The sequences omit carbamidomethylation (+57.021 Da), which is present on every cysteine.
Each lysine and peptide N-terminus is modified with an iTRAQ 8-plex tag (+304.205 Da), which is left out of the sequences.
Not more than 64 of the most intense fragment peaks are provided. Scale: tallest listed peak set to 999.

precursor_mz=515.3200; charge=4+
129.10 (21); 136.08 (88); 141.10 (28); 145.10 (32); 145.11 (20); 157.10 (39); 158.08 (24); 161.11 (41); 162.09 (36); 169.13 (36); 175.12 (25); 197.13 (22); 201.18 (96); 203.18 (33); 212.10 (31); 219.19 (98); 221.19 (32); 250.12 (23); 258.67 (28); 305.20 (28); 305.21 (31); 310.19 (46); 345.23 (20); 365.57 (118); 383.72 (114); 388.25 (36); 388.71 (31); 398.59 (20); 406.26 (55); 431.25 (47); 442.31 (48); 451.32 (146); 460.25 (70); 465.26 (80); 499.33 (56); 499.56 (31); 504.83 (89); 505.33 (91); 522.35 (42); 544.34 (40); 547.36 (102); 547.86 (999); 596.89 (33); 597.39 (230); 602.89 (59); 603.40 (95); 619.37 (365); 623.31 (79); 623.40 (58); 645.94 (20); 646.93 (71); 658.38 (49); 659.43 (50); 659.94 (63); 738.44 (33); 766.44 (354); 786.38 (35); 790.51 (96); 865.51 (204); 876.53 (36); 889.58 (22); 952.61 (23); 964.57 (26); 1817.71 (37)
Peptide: TVNFVVPNKK
Probability: 99%
Chemical formula: C74[13C]21H160N23[15N]3O23
Theoretical neutral mass: 2057.2765 Da
Precursor mass error: -12.4 ppm
Matched intensity: 57%
Bonds covered: 8 of 9
Neutral mass: 2057.251 Da
What each peak is:
129.10 (21) n/a; 136.08 (88) n/a; 141.10 (28) n/a; 145.10 (32) n/a; 145.11 (20) n/a; 157.10 (39) n/a; 158.08 (24) n/a; 161.11 (41) n/a; 162.09 (36) n/a; 169.13 (36) VP-CO internal; 175.12 (25) n/a; 197.13 (22) VP internal; 201.18 (96) n/a; 203.18 (33) n/a; 212.10 (31) PN internal; 219.19 (98) n/a; 221.19 (32) n/a; 250.12 (23) n/a; 258.67 (28) n/a; 305.20 (28) n/a; 305.21 (31) cleaved tag; 310.19 (46) n/a; 345.23 (20) n/a; 365.57 (118) y4+++; 383.72 (114) n/a; 388.25 (36) n/a; 388.71 (31) n/a; 398.59 (20) y5+++; 406.26 (55) b1+; 431.25 (47) n/a; 442.31 (48) y2++; 451.32 (146) y1+; 460.25 (70) VNFV internal; 465.26 (80) n/a; 499.33 (56) y3++; 499.56 (31) n/a; 504.83 (89) n/a; 505.33 (91) n/a; 522.35 (42) n/a; 544.34 (40) n/a; 547.36 (102) n/a; 547.86 (999) y4++; 596.89 (33) n/a; 597.39 (230) y5++; 602.89 (59) n/a; 603.40 (95) n/a; 619.37 (365) b3+; 623.31 (79) n/a; 623.40 (58) n/a; 645.94 (20) n/a; 646.93 (71) y6++; 658.38 (49) n/a; 659.43 (50) n/a; 659.94 (63) n/a; 738.44 (33) a4+; 766.44 (354) b4+; 786.38 (35) n/a; 790.51 (96) n/a; 865.51 (204) b5+; 876.53 (36) n/a; 889.58 (22) n/a; 952.61 (23) n/a; 964.57 (26) b6+; 1817.71 (37) n/a

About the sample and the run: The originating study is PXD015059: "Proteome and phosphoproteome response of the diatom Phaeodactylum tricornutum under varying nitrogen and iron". The origin of the sample is Phaeodactylum tricornutum. Recorded on LTQ Orbitrap Velos.